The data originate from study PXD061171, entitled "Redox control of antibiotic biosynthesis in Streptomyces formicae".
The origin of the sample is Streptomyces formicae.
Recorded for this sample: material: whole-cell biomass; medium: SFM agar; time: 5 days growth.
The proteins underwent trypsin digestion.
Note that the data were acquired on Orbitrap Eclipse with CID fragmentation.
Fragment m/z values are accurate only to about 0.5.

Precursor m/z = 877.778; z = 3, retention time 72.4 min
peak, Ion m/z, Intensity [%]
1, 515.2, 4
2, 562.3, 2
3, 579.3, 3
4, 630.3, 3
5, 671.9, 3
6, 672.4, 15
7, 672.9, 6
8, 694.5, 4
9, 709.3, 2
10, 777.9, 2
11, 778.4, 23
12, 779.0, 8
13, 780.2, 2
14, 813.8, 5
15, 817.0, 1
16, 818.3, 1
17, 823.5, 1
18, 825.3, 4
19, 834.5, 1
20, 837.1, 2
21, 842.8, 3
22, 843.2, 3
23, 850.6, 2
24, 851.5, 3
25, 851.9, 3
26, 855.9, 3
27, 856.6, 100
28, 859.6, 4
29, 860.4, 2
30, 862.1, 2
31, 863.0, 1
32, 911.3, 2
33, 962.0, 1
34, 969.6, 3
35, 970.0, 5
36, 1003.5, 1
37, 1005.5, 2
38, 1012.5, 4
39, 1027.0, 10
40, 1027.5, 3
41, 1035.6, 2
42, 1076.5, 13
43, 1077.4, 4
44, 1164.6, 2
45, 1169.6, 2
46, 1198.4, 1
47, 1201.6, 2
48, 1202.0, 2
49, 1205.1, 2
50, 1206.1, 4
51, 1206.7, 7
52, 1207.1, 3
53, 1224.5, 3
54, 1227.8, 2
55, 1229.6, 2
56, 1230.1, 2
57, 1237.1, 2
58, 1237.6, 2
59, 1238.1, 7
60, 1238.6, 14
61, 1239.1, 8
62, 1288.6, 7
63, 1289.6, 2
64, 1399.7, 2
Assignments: [(579.3, "y4"), (694.5, "y5"), (1076.5, "y9"), (1288.6, "y11"), (672.4, "b6²⁺"), (778.4, "b8²⁺"), (969.6, "b12²⁺"), (1077.4, "y9+i"), (1289.6, "y11+i")]
Call: (+304.21)-QEFAMK(+304.21)PDAPVDDAWM(+15.99)R
Conf.: confident, 99%
Alternative assignments: nothing close
PTMs: a TMTpro tag on the N-terminus, a TMTpro tag on K6 and oxidation on M16 | Intensity explained: 22% | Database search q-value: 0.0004 | Taxon: Streptomyces formicae | Precursor neutral mass: 2630.312 Da